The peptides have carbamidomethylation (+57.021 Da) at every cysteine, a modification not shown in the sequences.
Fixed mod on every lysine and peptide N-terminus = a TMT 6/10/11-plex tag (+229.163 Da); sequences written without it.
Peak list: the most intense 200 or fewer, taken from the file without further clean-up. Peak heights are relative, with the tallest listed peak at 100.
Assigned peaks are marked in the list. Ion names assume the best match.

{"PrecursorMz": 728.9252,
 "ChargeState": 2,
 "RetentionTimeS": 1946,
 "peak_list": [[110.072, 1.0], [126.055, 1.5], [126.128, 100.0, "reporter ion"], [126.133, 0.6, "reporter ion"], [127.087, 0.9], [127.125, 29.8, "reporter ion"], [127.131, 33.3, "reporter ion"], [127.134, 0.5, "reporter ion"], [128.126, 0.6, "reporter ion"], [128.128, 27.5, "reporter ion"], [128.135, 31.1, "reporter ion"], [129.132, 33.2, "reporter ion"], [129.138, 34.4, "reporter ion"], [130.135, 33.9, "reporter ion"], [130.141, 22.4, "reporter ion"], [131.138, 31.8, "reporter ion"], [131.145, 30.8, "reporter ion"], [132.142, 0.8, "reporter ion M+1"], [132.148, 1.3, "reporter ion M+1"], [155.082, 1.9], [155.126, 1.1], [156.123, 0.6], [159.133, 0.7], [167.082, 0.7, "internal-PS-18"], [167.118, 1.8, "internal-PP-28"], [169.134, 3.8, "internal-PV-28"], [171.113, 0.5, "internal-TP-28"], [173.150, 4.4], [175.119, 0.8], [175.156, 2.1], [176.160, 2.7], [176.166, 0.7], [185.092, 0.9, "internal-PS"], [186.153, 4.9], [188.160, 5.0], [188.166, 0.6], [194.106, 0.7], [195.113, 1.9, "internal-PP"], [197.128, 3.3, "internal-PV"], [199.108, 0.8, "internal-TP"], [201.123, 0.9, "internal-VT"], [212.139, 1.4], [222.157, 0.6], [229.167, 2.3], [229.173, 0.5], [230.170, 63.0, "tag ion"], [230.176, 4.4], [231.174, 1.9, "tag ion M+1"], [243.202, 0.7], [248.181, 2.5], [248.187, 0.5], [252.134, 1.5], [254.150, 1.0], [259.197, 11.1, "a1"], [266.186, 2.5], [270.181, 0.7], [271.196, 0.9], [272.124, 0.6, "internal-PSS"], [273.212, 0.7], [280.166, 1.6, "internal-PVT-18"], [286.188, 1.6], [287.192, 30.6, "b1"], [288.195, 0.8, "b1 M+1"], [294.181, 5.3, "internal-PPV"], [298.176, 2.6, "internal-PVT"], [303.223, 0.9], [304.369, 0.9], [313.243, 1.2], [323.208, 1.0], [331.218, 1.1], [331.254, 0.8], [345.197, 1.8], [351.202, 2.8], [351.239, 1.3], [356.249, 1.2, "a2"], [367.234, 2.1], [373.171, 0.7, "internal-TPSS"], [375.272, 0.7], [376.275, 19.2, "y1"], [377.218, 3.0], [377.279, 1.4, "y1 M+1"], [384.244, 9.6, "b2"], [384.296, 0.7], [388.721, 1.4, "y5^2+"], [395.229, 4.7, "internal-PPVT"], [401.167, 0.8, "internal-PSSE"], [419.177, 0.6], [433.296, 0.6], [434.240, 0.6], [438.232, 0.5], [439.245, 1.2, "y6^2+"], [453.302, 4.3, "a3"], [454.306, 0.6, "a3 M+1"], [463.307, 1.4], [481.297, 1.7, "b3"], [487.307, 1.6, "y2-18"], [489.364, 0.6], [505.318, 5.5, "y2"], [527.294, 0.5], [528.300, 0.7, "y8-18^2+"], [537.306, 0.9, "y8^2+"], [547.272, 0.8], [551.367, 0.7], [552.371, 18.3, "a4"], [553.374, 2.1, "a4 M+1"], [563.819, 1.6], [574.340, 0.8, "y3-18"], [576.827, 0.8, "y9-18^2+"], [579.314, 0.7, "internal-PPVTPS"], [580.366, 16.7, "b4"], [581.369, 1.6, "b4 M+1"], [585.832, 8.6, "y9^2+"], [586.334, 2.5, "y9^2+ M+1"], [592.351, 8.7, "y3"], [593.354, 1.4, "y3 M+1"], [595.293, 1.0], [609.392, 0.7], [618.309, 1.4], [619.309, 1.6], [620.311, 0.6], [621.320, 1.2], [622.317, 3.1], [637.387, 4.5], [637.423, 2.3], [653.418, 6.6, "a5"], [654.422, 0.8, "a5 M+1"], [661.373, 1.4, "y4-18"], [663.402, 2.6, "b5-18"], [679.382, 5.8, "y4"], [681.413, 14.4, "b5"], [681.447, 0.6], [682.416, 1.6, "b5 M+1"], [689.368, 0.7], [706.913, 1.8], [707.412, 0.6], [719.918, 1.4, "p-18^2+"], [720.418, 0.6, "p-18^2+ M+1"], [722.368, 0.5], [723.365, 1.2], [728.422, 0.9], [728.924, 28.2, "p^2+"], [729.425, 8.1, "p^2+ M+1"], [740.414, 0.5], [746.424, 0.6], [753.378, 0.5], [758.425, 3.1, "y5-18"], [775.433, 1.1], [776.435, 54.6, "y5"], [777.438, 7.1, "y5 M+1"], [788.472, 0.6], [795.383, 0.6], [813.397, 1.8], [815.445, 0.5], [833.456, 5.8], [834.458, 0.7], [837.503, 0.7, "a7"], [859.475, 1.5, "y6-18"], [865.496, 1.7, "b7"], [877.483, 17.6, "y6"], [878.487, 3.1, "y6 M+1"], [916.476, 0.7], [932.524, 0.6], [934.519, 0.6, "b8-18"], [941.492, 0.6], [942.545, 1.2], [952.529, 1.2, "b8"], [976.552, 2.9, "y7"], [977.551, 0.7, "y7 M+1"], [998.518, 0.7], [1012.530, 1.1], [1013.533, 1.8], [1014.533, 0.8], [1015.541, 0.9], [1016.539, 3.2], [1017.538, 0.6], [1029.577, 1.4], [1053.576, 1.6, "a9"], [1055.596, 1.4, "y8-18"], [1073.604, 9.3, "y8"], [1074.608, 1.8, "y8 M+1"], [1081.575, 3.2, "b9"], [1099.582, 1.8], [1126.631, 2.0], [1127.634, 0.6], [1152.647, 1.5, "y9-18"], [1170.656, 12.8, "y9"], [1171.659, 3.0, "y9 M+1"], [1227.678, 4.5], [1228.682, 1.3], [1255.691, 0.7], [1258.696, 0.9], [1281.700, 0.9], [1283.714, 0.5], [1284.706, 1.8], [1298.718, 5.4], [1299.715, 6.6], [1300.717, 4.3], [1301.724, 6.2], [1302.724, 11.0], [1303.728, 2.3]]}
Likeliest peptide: GPPVTPSSEK
Confidence: firm, 99%
Modifications: only the fixed ones; Theoretical neutral mass: 1455.8339 Da; Mass error: +1.3 ppm; Matched intensity: 83%; Backbone bonds with an ion: 9 of 9; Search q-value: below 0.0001; Protein match: CLIP-associating protein 1 (CLASP1, Q7Z460); Measured neutral mass: 1455.836 Da; Residues the ladder does not order: none

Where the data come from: The sample derives from Homo sapiens. Protease used: trypsin. Spectra were recorded on Q Exactive HF using HCD fragmentation.